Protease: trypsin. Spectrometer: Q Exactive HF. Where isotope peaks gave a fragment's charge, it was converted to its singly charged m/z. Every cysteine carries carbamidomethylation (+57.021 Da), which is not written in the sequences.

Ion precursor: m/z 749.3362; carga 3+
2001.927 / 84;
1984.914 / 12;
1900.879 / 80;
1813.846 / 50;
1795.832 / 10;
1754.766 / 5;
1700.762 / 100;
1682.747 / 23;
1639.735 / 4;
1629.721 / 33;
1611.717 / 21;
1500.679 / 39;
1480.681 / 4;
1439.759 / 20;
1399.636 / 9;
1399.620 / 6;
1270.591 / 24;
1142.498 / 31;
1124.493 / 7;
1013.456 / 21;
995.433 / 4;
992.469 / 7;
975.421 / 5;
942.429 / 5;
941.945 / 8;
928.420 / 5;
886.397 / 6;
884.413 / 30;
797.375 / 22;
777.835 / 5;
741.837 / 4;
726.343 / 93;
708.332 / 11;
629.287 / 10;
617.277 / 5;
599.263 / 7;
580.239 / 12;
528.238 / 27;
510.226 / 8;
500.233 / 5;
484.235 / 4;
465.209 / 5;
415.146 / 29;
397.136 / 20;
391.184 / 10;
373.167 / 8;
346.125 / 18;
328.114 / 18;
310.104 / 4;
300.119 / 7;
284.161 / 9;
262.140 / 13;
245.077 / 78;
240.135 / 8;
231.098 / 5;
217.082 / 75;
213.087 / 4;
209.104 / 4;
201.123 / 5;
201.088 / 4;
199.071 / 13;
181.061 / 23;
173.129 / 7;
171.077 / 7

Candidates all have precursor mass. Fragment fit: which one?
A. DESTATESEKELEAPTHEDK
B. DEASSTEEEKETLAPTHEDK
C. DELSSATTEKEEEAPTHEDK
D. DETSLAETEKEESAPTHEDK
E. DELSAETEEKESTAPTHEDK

D

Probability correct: 99%
Peak annotations: 1700.762 = y15, 726.343 = y6, 2001.927 = y18, 1900.879 = y17, 245.077 = b2, 217.082 = a2, 1813.846 = y16, 1500.679 = y13, 1629.721 = y14, 1142.498 = y10, 884.413 = y8, 415.146 = b4-H2O, 528.238 = y4, 1270.591 = y11, 1682.747 = y15-H2O, 797.375 = y7, 1611.717 = y14-H2O, 1013.456 = y9, 346.125 = b3, 328.114 = b3-H2O, 262.140 = y2, 580.239 = internal PTHED, 1984.914 = y18-NH3, 708.332 = y6-H2O, 629.287 = y5, 391.184 = y3, 1795.832 = y16-H2O, 1399.636 = y12, 510.226 = y4-H2O, 941.945 = y17-H2O++, 173.129 = internal SL-CO, 599.263 = b6-H2O, 1124.493 = y10-H2O, 992.469 = y18-H2O++, 928.420 = b17++, 465.209 = internal PTHE, 942.429 = y17-NH3++, 201.123 = internal SL, 231.098 = internal ET, 617.277 = b6, 201.088 = internal AE, 213.087 = internal ET-H2O, 741.837 = y13-H2O++